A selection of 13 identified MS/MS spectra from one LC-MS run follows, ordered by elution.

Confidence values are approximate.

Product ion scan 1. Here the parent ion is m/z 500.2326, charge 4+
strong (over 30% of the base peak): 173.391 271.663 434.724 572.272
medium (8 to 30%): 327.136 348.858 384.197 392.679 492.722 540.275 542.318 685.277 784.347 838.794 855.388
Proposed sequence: FHGPMDVAM[+15.9949]GAPGGDPNRR
Certainty: 90%
Modified residues: oxidation on M9; Formula: C83H128N28O26S2; Theoretical neutral mass: 1996.8996 Da; Precursor error: +0.8 ppm; Explained intensity: 61%; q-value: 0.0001
Ion assignments: 271.663 is y4^2+; 392.679 is b7^2+; 434.724 is y8^2+; 540.275 is y11-64^2+; 542.318 is y4; 572.272 is y11^2+; 685.277 is b6; 784.347 is b7; 855.388 is b8

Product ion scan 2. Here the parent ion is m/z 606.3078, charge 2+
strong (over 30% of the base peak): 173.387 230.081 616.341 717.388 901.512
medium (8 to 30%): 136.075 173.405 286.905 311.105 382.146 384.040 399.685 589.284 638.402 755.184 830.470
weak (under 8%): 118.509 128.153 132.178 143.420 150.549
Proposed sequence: YM[+15.9949]ALTPGTSVR
Certainty: 90%
Modified residues: oxidation on M2; Formula: C52H86N14O17S; Theoretical neutral mass: 1210.6016 Da; Precursor error: -0.5 ppm; Explained intensity: 59%; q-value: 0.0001
Ion assignments: 136.075 is immonium Y; 311.105 is b2; 382.146 is b3; 616.341 is y6; 717.388 is y7; 830.470 is y8; 901.512 is y9

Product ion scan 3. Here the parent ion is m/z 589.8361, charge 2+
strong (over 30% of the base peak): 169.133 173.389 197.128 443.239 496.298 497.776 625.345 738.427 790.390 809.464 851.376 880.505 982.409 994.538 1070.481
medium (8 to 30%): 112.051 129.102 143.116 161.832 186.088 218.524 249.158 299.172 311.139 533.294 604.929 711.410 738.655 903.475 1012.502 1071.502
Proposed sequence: LANAAIEHALR
Certainty: 99%
Modified residues: none; Formula: C51H87N17O15; Theoretical neutral mass: 1177.6568 Da; Precursor error: +0.8 ppm; Explained intensity: 36%; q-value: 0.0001
Ion assignments: 299.172 is b3; 496.298 is y4; 497.776 is y9^2+; 533.294 is y10^2+; 625.345 is y5; 738.427 is y6; 809.464 is y7; 880.505 is y8; 994.538 is y9

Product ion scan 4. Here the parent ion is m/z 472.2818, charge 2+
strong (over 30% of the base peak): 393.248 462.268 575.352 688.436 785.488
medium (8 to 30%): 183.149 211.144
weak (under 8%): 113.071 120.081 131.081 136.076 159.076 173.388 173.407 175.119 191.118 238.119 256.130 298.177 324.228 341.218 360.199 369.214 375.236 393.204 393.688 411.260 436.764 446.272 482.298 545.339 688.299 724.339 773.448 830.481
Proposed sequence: ASPLISSLR
Certainty: 99%
Modified residues: none; Formula: C41H74N12O13; Theoretical neutral mass: 942.5498 Da; Precursor error: -0.8 ppm; Explained intensity: 94%; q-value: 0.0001
Ion assignments: 131.081 is a2; 159.076 is b2; 175.119 is y1; 183.149 is internal-PL-28; 211.144 is internal-PL; 238.119 is b3-18; 256.130 is b3; 298.177 is internal-SPL; 324.228 is internal-PLI; 341.218 is a4; 369.214 is b4; 375.236 is y3; 393.248 is y7^2+; 411.260 is internal-SPLI; 436.764 is y8^2+; 462.268 is y4; 482.298 is b5; 575.352 is y5; 688.436 is y6; 785.488 is y7

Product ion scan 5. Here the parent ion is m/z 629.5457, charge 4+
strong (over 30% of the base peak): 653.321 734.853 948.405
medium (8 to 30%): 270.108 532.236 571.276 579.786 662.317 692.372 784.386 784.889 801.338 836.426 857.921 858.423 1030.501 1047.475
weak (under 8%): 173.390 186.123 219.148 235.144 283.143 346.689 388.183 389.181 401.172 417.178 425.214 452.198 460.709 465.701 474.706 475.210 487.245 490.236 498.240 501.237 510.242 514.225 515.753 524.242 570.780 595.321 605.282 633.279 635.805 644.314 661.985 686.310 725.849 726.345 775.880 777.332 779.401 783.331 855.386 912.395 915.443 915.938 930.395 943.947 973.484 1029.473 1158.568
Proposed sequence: GKDSGSPGDFVYFQGHGSPGIYSR
Certainty: 99%
Modified residues: none; Formula: C112H159N31O36; Theoretical neutral mass: 2514.1564 Da; Precursor error: -1.1 ppm; Explained intensity: 92%; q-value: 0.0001
Ion assignments: 186.123 is b2; 270.108 is internal-PGD; 283.143 is b3-18; 346.689 is y6^2+; 388.183 is b4; 401.172 is b9^2+; 417.178 is internal-PGDF; 425.214 is y3; 465.701 is b10-18^2+; 474.706 is b10^2+; 475.210 is b10^2+ 13C; 487.245 is y9^2+; 490.236 is y13^3+; 514.225 is b6-18; 515.753 is y10^2+; 524.242 is b11^2+; 532.236 is b6; 570.780 is y11-18^2+; 571.276 is y11-17^2+; 579.786 is y11^2+; 595.321 is y5; 644.314 is y12-18^2+; 653.321 is y12^2+; 661.985 is y18^3+; 662.317 is y18^3+ 13C; 686.310 is b8; 692.372 is y6; 725.849 is y13-18^2+; 726.345 is y13-17^2+; 734.853 is y13^2+; 775.880 is y14-17^2+; 779.401 is y7; 783.331 is b9-18; 784.386 is y14^2+; 784.889 is y14^2+ 13C; 801.338 is b9; 836.426 is y8; 857.921 is y15^2+; 858.423 is y15^2+ 13C; 912.395 is b18^2+; 915.443 is y16^2+; 915.938 is y16^2+ 13C; 930.395 is b10-18; 943.947 is y17^2+; 948.405 is b10; 973.484 is y9; 1029.473 is b11-18; 1030.501 is y10; 1047.475 is b11; 1158.568 is y11

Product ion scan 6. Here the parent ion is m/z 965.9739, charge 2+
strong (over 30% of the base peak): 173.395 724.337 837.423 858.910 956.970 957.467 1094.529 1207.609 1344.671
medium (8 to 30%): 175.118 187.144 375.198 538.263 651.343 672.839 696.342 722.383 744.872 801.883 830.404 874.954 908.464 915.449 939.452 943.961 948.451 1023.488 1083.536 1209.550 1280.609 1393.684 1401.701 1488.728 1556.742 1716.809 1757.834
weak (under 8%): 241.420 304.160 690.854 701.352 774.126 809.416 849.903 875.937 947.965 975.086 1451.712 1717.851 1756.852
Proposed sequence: TLGGNSGHIEGWALYAER
Certainty: 99%
Modified residues: none; Formula: C85H127N25O27; Theoretical neutral mass: 1929.9333 Da; Precursor error: -0.0 ppm; Explained intensity: 84%; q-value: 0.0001
Ion assignments: 175.118 is y1; 187.144 is a2; 304.160 is y2; 375.198 is y3; 538.263 is y4; 651.343 is y5; 672.839 is y11^2+; 696.342 is a8; 701.352 is y12^2+; 722.383 is y6; 724.337 is b8; 744.872 is y13^2+; 801.883 is y14^2+; 830.404 is y15^2+; 837.423 is b9; 849.903 is y16-18^2+; 858.910 is y16^2+; 908.464 is y7; 915.449 is y17^2+; 948.451 is b10-18; 956.970 is prec-18^2+; 957.467 is prec-17^2+; 1023.488 is b11; 1094.529 is y9; 1207.609 is y10; 1209.550 is b12; 1280.609 is b13; 1344.671 is y11; 1393.684 is b14; 1401.701 is y12; 1488.728 is y13; 1556.742 is b15; 1716.809 is y16; 1756.852 is b17

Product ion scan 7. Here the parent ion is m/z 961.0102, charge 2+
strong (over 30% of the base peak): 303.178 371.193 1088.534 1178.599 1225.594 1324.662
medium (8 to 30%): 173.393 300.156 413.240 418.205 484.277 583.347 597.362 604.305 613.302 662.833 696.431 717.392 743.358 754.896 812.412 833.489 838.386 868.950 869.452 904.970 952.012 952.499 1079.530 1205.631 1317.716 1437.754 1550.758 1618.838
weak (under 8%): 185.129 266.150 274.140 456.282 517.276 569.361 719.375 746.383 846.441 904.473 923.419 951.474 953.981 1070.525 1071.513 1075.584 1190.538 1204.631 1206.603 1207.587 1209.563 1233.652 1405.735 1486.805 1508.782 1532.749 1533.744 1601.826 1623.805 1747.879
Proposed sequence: IALDALVHQNELSVDQR
Certainty: 99%
Modified residues: none; Formula: C82H137N25O28; Theoretical neutral mass: 1920.0065 Da; Precursor error: -0.3 ppm; Explained intensity: 78%; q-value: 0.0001
Ion assignments: 185.129 is b2; 300.156 is internal-ALD; 303.178 is y2; 371.193 is internal-ALDA; 413.240 is b4; 418.205 is y3; 456.282 is a5; 484.277 is b5; 517.276 is y4; 597.362 is b6; 604.305 is y5; 613.302 is y10^2+; 662.833 is y11^2+; 696.431 is b7; 717.392 is y6; 719.375 is y12^2+; 746.383 is y13-17^2+; 754.896 is y13^2+; 812.412 is y14^2+; 833.489 is b8; 868.950 is y15^2+; 869.452 is y15^2+ 13C; 904.473 is y16^2+; 904.970 is y16^2+ 13C; 952.012 is prec-18^2+; 952.499 is prec-17^2+; 1070.525 is y9-18; 1071.513 is y9-17; 1075.584 is b10; 1088.534 is y9; 1204.631 is b11; 1205.631 is b11 13C; 1207.587 is y10-18; 1225.594 is y10; 1317.716 is b12; 1324.662 is y11; 1437.754 is y12; 1486.805 is b14-17; 1508.782 is y13; 1601.826 is b15-17; 1618.838 is b15; 1623.805 is y14

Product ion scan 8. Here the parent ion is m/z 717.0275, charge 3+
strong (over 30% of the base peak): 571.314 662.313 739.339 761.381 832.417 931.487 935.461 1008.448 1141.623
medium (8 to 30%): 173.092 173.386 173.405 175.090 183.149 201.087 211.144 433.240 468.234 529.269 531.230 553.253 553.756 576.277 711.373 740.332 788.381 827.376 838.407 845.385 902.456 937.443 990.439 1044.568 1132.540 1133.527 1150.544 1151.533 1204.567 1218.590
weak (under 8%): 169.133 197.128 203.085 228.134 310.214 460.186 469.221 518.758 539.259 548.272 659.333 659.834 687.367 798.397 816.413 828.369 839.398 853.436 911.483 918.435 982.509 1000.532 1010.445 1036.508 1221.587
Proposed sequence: AMEQAGSLGYPIVAVNDANTK
Certainty: 99%
Modified residues: none; Formula: C92H149N25O32S; Theoretical neutral mass: 2148.0521 Da; Precursor error: +4.0 ppm; Explained intensity: 51%; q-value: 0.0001
Ion assignments: 173.092 is y3-17^2+; 175.090 is a2; 183.149 is internal-PI-28; 203.085 is b2; 211.144 is internal-PI; 310.214 is internal-PIV; 433.240 is y4; 460.186 is b4; 531.230 is b5; 548.272 is y5; 571.314 is y11^2+; 662.313 is y6; 761.381 is y7; 827.376 is b9-18; 828.369 is b9-17; 832.417 is y8; 845.385 is b9; 931.487 is y9; 990.439 is b10-18; 1008.448 is b10; 1044.568 is y10; 1141.623 is y11; 1218.590 is b12
Further peaks fit a co-eluting peptide: AELNTSLSLANTPVYSNNNK (3+), giving 201.087 is b2; 576.277 is y5; 739.339 is y6; 816.413 is b8; 838.407 is y7; 935.461 is y8; 1000.532 is b10; 1036.508 is y9; 1150.544 is y10; 1221.587 is y11

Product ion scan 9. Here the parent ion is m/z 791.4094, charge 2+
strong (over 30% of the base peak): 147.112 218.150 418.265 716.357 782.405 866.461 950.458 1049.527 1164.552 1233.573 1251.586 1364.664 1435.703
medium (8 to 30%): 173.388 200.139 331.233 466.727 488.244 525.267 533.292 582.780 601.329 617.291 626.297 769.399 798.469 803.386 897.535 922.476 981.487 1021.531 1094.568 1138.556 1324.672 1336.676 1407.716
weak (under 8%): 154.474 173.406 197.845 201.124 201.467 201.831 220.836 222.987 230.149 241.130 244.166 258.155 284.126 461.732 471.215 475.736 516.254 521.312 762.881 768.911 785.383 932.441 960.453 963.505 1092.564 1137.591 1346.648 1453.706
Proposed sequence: TRTEIDSFVDSLAK
Certainty: 99%
Modified residues: none; Formula: C68H112N18O25; Theoretical neutral mass: 1580.8046 Da; Precursor error: -0.2 ppm; Explained intensity: 85%; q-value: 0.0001
Ion assignments: 147.112 is y1; 200.139 is y2-18; 201.124 is y2-17; 218.150 is y2; 241.130 is b2-17; 258.155 is b2; 331.233 is y3; 418.265 is y4; 466.727 is b8-18^2+; 471.215 is b4-17; 475.736 is b8^2+; 488.244 is b4; 516.254 is b9-18^2+; 525.267 is b9^2+; 533.292 is y5; 582.780 is b10^2+; 601.329 is b5; 617.291 is b11-18^2+; 626.297 is b11^2+; 716.357 is b6; 782.405 is prec-18^2+; 785.383 is b7-18; 803.386 is b7; 866.461 is y8; 932.441 is b8-18; 950.458 is b8; 981.487 is y9; 1021.531 is a9; 1049.527 is b9; 1094.568 is y10; 1164.552 is b10; 1233.573 is b11-18; 1251.586 is b11; 1324.672 is y12; 1336.676 is a12; 1346.648 is b12-18; 1364.664 is b12; 1407.716 is a13; 1435.703 is b13

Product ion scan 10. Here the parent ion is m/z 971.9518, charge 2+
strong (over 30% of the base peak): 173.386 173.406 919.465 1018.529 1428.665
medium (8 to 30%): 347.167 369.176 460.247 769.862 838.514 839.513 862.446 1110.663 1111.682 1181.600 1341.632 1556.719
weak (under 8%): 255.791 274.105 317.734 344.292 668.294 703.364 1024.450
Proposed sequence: DASLQSC[+57.0215]YVGPFSAIGDR
Certainty: 99%
Modified residues: carbamidomethylation on C7; Formula: C83H127N23O29S; Theoretical neutral mass: 1941.8891 Da; Precursor error: -0.0 ppm; Explained intensity: 63%; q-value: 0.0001
Ion assignments: 274.105 is b3; 347.167 is y3; 369.176 is b4-18; 460.247 is y4; 769.862 is y14-18^2+; 862.446 is y8; 919.465 is y9; 1018.529 is y10; 1024.450 is b9; 1181.600 is y11; 1341.632 is y12; 1428.665 is y13; 1556.719 is y14

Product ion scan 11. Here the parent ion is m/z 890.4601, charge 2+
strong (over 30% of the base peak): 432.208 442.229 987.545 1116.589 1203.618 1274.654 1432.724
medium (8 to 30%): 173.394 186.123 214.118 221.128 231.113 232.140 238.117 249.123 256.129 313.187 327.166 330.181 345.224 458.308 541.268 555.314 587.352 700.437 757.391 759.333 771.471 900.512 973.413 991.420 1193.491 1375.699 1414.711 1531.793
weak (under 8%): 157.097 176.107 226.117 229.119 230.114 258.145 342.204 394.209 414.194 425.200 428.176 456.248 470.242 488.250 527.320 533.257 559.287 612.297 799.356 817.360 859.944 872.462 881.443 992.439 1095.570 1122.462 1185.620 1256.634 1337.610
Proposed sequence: FTVGTASESEALELLGR
Certainty: 99%
Modified residues: none; Formula: C77H126N20O28; Theoretical neutral mass: 1778.9050 Da; Precursor error: +0.3 ppm; Explained intensity: 62%; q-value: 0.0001
Ion assignments: 157.097 is internal-VG; 221.128 is a2; 230.114 is internal-GTA; 231.113 is b2-18; 232.140 is y2; 249.123 is b2; 258.145 is internal-TVG; 330.181 is b3-18; 345.224 is y3; 458.308 is y4; 488.250 is b5-18; 559.287 is b6-18; 587.352 is y5; 700.437 is y6; 757.391 is y15-18^2+; 771.471 is y7; 900.512 is y8; 987.545 is y9; 1116.589 is y10; 1203.618 is y11; 1256.634 is y12-18; 1274.654 is y12; 1375.699 is y13; 1414.711 is y14-18; 1432.724 is y14; 1531.793 is y15

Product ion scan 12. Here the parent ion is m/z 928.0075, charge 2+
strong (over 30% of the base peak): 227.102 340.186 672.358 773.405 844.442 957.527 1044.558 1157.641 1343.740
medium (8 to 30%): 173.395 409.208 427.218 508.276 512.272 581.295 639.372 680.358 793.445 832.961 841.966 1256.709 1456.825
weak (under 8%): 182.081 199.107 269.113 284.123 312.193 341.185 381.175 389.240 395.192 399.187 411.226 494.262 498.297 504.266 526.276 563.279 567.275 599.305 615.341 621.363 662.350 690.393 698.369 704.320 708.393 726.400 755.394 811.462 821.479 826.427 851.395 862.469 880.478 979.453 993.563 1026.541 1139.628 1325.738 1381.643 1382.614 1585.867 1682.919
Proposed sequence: TAPELSVLSIATPADLEK
Certainty: 99%
Modified residues: none; Formula: C82H139N19O29; Theoretical neutral mass: 1853.9986 Da; Precursor error: +1.0 ppm; Explained intensity: 84%; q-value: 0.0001
Ion assignments: 199.107 is internal-TP; 227.102 is internal-PE; 284.123 is internal-PAD; 340.186 is internal-PEL; 341.185 is internal-ATPA; 381.175 is b4-18; 389.240 is y3; 399.187 is b4; 411.226 is internal-APEL; 427.218 is internal-PELS; 494.262 is b5-18; 504.266 is y4; 512.272 is b5; 581.295 is b6-18; 599.305 is b6; 639.372 is internal-PELSVL; 672.358 is y6; 680.358 is b7-18; 698.369 is b7; 755.394 is y7-18; 773.405 is y7; 793.445 is y15^2+; 811.462 is b8; 826.427 is y8-18; 832.961 is y16-18^2+; 841.966 is y16^2+; 844.442 is y8; 880.478 is b9-18; 957.527 is y9; 993.563 is b10-18; 1026.541 is y10-18; 1044.558 is y10; 1139.628 is y11-18; 1157.641 is y11; 1256.709 is y12; 1325.738 is y13-18; 1343.740 is y13; 1456.825 is y14; 1585.867 is y15; 1682.919 is y16

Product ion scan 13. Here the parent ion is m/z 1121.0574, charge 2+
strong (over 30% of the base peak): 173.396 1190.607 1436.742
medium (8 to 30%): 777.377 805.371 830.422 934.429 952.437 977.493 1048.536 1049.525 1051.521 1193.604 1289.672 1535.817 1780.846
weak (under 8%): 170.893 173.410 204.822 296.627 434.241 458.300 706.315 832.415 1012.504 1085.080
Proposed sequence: YGLGADEVFVAAAFADEGPTIK
Certainty: 90%
Modified residues: none; Formula: C103H153N23O33; Theoretical neutral mass: 2240.1001 Da; Precursor error: +0.1 ppm; Explained intensity: 62%; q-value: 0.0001
Ion assignments: 458.300 is y4; 706.315 is b7; 777.377 is a8; 805.371 is b8; 830.422 is y8; 934.429 is b9-18; 952.437 is b9; 977.493 is y9; 1048.536 is y10; 1051.521 is b10; 1190.607 is y12; 1193.604 is b12; 1289.672 is y13; 1436.742 is y14; 1535.817 is y15

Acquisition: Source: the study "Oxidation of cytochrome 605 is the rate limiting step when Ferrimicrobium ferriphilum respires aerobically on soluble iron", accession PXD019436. Organism(s): Ferrimicrobium acidiphilum DSM 19497. The sample: run type: fraction series; strain: DSM 19497; material: cells; fraction: basic reverse phase fraction 10. Proteolysis: trypsin. The spectra come from Orbitrap Fusion, and fragmentation was by HCD.